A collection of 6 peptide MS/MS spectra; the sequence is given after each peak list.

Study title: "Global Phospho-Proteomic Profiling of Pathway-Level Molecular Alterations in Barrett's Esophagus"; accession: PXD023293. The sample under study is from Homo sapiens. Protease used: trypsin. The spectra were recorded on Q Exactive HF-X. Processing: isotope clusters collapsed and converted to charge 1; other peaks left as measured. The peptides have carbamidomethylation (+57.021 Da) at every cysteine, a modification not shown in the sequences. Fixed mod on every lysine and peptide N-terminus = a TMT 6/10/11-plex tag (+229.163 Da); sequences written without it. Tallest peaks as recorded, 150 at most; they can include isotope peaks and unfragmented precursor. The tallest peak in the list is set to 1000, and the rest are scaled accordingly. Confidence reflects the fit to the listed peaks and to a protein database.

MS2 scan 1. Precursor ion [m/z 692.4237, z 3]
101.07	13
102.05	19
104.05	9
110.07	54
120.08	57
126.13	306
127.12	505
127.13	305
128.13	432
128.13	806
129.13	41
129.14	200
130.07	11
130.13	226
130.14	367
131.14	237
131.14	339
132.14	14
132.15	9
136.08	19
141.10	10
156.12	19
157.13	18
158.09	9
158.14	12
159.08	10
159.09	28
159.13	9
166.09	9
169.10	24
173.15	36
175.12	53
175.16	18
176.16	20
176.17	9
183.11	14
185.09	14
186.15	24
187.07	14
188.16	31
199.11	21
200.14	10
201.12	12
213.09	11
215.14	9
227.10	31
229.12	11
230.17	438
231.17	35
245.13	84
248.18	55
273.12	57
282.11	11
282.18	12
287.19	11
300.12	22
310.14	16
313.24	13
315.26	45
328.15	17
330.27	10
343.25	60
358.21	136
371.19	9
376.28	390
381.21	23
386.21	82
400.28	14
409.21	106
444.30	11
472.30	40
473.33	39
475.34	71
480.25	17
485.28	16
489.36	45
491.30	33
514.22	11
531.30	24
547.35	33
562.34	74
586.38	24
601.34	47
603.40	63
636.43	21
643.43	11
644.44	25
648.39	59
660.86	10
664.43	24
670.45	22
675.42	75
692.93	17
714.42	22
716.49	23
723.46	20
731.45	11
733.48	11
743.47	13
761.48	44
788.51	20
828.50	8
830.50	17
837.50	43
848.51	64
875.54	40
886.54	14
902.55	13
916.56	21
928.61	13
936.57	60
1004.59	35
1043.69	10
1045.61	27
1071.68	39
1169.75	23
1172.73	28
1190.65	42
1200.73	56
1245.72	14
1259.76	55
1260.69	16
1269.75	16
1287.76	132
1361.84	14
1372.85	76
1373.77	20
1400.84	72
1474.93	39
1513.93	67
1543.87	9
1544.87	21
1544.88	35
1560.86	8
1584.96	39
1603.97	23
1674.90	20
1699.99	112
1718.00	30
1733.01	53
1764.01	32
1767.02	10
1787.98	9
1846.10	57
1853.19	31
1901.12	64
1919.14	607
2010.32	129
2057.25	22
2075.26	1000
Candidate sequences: {"LEELKESILADK": "very high"}
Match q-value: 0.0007
Taxon: Homo sapiens
Annotation:
ion	m/z
imm E	102.05
reporter	126.13
reporter	127.12
reporter	127.13
reporter	128.13
reporter	128.13
reporter	129.13
reporter	129.14
reporter	130.13
reporter	130.14
reporter	131.14
reporter	131.14
reporter M+1	132.14
reporter M+1	132.15
cleaved tag	230.17
cleaved tag M+1	231.17
a_1	315.26
b_1	343.25
y_1	376.28
a_2	444.30
b_2	472.30
y_2	491.30
y_3	562.34
b_3	601.34
y_4	675.42
b_4	714.42
y_5	788.51
y_6	875.54
y_7	1004.59
a_5	1043.69
b_5	1071.68
a_6	1172.73
b_6	1200.73
a_7	1259.76
b_7-H2O	1269.75
b_7	1287.76
y_8	1361.84
a_8	1372.85
b_8	1400.84
y_9	1474.93
b_9	1513.93
b_10	1584.96
y_10	1603.97
b_11	1699.99
y_11	1733.01
p	2075.26

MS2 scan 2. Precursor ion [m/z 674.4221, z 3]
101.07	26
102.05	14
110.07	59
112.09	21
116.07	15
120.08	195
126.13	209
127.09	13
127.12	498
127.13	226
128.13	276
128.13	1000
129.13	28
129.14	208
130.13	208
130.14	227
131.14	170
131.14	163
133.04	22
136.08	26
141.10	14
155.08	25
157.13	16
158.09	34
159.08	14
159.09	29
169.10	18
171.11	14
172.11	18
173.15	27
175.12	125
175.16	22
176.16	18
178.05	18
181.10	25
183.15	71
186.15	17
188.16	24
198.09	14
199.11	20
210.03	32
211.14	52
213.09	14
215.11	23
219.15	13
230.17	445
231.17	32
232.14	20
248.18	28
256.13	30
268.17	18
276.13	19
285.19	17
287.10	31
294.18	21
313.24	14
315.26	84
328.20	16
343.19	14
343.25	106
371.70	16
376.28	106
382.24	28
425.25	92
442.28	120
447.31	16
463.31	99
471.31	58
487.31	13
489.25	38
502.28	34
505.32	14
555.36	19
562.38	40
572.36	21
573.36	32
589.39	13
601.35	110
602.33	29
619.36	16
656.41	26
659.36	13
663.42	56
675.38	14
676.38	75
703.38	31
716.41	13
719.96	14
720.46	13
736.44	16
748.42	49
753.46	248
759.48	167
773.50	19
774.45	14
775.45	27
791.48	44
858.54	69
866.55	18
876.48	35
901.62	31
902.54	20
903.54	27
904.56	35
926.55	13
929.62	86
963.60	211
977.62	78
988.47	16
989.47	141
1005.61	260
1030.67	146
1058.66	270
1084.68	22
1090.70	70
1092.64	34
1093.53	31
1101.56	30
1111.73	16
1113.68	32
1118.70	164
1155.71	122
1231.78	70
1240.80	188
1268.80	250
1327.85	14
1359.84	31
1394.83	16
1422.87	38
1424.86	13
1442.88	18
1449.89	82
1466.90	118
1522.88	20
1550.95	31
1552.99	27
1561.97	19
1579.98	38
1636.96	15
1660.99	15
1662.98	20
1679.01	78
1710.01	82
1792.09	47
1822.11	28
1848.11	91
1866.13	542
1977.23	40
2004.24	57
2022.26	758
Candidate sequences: {"IQTKEPLPTLPLGR": "very high"}
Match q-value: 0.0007
Taxon: Homo sapiens
Annotation:
ion	m/z
imm Q	101.07
imm E	102.05
imm R-NH3	112.09
reporter	126.13
reporter	127.12
reporter	127.13
reporter	128.13
reporter	128.13
reporter	129.13
reporter	129.14
reporter	130.13
reporter	130.14
reporter	131.14
reporter	131.14
y_1-NH3	158.09
y_1	175.12
y_2-NH3	215.11
cleaved tag	230.17
cleaved tag M+1	231.17
y_2	232.14
int. PLG	268.17
a_1	315.26
y_3-NH3	328.20
b_1	343.25
y_4-NH3	425.25
y_4	442.28
b_2	471.31
y_5	555.36
b_3	572.36
y_6	656.41
int. QTKE	716.41
y_7-NH3	736.44
y_7	753.46
y_8	866.55
a_4	901.62
b_4	929.62
y_9	963.60
a_5	1030.67
b_5	1058.66
y_10	1092.64
b_6	1155.71
a_7	1240.80
b_7	1268.80
y_11	1449.89
b_9	1466.90
y_12	1550.95
b_10-H2O	1561.97
b_10	1579.98
y_13-H2O	1660.99
y_13	1679.01

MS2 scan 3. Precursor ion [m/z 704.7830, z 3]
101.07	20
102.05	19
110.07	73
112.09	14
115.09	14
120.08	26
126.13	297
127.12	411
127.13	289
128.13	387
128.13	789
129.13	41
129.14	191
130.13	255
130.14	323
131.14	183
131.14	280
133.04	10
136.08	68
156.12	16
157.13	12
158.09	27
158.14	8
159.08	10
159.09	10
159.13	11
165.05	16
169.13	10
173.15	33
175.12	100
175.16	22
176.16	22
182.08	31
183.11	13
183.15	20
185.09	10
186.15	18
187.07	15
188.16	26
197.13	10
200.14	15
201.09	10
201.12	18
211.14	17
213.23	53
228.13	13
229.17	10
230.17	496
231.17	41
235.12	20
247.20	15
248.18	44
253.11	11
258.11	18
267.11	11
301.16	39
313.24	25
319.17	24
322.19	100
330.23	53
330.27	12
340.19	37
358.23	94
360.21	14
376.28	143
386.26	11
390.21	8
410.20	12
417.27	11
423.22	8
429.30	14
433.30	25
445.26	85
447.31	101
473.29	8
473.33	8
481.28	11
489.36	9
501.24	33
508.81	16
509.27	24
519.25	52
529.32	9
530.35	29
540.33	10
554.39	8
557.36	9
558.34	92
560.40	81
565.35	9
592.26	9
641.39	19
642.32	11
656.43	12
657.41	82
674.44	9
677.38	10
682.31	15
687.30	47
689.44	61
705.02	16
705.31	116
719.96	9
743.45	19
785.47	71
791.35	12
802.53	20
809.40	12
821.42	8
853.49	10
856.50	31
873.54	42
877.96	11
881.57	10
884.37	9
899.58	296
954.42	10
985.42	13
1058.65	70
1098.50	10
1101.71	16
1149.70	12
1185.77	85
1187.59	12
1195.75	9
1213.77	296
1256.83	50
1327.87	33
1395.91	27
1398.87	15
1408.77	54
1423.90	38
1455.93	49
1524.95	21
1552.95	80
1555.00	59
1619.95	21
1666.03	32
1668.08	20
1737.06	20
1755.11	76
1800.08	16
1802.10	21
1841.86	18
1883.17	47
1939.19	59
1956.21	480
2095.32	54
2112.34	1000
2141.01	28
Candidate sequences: {"QSIVQAKPLEIAK": "very high"}
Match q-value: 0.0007
Taxon: Homo sapiens
Annotation:
ion	m/z
imm Q	101.07
imm E	102.05
reporter	126.13
reporter	127.12
reporter	127.13
reporter	128.13
reporter	128.13
reporter	129.13
reporter	129.14
reporter	130.13
reporter	130.14
reporter	131.14
reporter	131.14
cleaved tag	230.17
cleaved tag M+1	231.17
a_1	330.23
int. PLE	340.19
b_1	358.23
y_1	376.28
a_2	417.27
y_2-H2O	429.30
b_2	445.26
y_2	447.31
a_3	530.35
b_3-H2O	540.33
int. QAK	557.36
b_3	558.34
y_3	560.40
int. VQAK	656.43
b_4	657.41
y_4	689.44
y_9-NH3^2	719.96
b_5	785.47
y_5	802.53
b_6	856.50
y_6-H2O	881.57
y_6	899.58
a_7	1185.77
b_7-H2O	1195.75
b_7	1213.77
y_7	1256.83
y_8	1327.87
a_9	1395.91
b_9	1423.90
y_9	1455.93
a_10	1524.95
b_10	1552.95
y_10	1555.00
b_11	1666.03
y_11	1668.08
b_12	1737.06
y_12	1755.11
p	2112.34

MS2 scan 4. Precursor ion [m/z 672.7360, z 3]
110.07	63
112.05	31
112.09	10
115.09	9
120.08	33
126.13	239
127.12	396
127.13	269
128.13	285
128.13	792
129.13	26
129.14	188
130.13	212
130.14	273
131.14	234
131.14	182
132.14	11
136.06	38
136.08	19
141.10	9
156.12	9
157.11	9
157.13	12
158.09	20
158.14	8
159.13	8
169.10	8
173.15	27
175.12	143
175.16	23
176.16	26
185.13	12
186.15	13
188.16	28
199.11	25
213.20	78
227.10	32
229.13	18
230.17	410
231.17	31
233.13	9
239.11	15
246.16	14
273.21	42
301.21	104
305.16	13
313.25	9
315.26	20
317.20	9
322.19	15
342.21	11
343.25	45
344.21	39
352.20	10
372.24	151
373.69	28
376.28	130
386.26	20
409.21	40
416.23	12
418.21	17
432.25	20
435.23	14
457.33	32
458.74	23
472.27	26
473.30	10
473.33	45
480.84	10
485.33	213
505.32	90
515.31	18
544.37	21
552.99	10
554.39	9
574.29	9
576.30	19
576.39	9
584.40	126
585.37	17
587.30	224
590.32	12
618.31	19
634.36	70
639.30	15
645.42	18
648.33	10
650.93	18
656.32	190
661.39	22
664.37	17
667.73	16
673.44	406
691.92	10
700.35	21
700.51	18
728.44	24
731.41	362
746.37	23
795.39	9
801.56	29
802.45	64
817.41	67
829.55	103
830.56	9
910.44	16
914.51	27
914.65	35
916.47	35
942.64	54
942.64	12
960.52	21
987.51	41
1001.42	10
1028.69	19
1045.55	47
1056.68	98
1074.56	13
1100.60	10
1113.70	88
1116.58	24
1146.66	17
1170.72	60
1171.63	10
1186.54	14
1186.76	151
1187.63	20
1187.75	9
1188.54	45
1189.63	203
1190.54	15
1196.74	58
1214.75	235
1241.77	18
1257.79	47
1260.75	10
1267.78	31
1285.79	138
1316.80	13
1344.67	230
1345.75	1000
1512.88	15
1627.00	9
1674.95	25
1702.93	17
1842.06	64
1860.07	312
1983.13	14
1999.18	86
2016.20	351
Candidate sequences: {"LKELNGTAPEEK": "very high"}
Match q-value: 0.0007
Taxon: Homo sapiens
Annotation:
ion	m/z
reporter	126.13
reporter	127.12
reporter	127.13
reporter	128.13
reporter	128.13
reporter	129.13
reporter	129.14
reporter	130.13
reporter	130.14
reporter	131.14
reporter	131.14
reporter M+1	132.14
cleaved tag	230.17
cleaved tag M+1	231.17
a_1	315.26
b_1	343.25
y_1	376.28
y_2	505.32
y_3	634.36
b_2	700.51
y_4	731.41
a_3	801.56
y_5	802.45
b_3	829.55
b_3 M+1	830.56
a_4	914.65
b_4	942.64
y_7	960.52
a_5	1028.69
b_5	1056.68
y_8	1074.56
b_6	1113.70
a_7	1186.76
a_7 M+1	1187.75
b_7-H2O	1196.74
b_7	1214.75
a_8	1257.79
b_8-H2O	1267.78
b_8	1285.79
p	2016.20

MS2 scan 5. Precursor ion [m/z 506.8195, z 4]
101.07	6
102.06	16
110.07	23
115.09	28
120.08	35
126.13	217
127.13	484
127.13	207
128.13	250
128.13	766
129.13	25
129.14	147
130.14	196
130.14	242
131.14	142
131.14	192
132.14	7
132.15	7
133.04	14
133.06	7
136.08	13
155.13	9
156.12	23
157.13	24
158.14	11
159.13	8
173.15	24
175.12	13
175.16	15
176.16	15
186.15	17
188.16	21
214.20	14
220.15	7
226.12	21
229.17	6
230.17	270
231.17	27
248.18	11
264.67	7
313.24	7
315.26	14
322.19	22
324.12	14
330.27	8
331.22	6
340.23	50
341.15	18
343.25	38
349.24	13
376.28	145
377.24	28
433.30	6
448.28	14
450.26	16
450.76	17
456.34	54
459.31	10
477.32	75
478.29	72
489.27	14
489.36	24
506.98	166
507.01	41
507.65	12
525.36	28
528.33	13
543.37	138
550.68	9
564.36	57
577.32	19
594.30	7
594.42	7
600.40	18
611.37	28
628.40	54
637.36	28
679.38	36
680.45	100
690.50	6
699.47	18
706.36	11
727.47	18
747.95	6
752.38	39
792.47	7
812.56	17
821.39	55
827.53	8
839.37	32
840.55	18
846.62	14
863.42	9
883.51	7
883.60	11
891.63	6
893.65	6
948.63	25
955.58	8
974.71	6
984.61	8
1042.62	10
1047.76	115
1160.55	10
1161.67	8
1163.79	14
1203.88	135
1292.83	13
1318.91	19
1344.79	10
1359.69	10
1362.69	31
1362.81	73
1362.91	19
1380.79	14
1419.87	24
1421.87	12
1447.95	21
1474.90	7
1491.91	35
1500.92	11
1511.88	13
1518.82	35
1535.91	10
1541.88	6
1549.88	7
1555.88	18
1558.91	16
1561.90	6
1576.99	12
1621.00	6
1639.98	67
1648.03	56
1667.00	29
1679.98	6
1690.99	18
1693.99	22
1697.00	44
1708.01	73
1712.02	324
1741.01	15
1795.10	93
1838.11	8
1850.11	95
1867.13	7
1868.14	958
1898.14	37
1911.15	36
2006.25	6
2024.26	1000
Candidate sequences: {"FAEEDKKLK": "high"}
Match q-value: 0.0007
Taxon: Homo sapiens
Annotation:
ion	m/z
imm E	102.06
imm F	120.08
reporter	126.13
reporter	127.13
reporter	127.13
reporter	128.13
reporter	128.13
reporter	129.13
reporter	129.14
reporter	130.14
reporter	130.14
reporter	131.14
reporter	131.14
reporter M+1	132.14
reporter M+1	132.15
cleaved tag	230.17
cleaved tag M+1	231.17
a_1	349.24
y_1	376.28
b_1	377.24
b_2	448.28
y_2	489.36
b_3	577.32
b_4	706.36
b_5	821.39
y_3	846.62
y_4	1203.88
y_5	1318.91
y_6	1447.95
b_7	1535.91
y_7	1576.99
y_8	1648.03
p	2024.26

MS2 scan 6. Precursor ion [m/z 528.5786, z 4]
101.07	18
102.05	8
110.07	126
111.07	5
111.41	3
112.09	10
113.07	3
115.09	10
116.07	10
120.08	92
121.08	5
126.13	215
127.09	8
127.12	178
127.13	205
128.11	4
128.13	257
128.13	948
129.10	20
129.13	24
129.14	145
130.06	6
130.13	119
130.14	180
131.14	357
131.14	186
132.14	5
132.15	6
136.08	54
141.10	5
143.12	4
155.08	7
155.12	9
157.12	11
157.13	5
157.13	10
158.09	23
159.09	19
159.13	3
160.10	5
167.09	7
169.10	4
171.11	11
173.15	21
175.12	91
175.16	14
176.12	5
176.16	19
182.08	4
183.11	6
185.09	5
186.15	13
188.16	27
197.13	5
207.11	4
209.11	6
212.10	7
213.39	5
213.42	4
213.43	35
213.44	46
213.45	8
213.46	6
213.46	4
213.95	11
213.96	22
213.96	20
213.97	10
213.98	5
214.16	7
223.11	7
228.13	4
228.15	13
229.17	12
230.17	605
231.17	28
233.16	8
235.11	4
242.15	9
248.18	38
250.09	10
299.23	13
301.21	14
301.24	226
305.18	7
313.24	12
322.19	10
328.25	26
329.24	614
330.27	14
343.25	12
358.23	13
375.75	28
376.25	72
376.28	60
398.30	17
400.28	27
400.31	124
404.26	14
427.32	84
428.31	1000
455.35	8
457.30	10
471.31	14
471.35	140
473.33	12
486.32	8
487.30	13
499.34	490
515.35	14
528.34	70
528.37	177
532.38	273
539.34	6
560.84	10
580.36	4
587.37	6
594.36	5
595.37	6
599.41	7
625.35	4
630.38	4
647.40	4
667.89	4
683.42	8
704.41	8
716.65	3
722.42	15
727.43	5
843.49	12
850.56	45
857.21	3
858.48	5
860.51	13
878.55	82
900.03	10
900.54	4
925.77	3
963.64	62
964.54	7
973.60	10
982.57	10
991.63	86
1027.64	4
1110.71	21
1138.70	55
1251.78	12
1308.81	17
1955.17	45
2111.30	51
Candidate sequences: {"YKQIFLGGVDKR": "very high"}
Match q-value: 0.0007
Taxon: Homo sapiens
Annotation:
ion	m/z
imm Q	101.07
imm R-NH3	112.09
imm F	120.08
imm F M+1	121.08
reporter	126.13
reporter	127.12
reporter	127.13
reporter	128.13
reporter	128.13
reporter	129.13
reporter	129.14
reporter	130.13
reporter	130.14
reporter	131.14
reporter	131.14
reporter M+1	132.14
reporter M+1	132.15
imm Y	136.08
y_1-NH3	158.09
y_1	175.12
y_1 M+1	176.12
cleaved tag	230.17
cleaved tag M+1	231.17
b_2^2	375.75
y_7^2	487.30
y_2-NH3	515.35
y_2	532.38
y_8^2	560.84
y_3-NH3	630.38
y_3	647.40
b_8^2	683.42
y_6-NH3	843.49
a_3	850.56
y_6	860.51
b_3	878.55
a_4	963.64
y_7	973.60
b_4	991.63
a_5	1110.71
b_5	1138.70
b_6	1251.78
b_7	1308.81
p	2111.30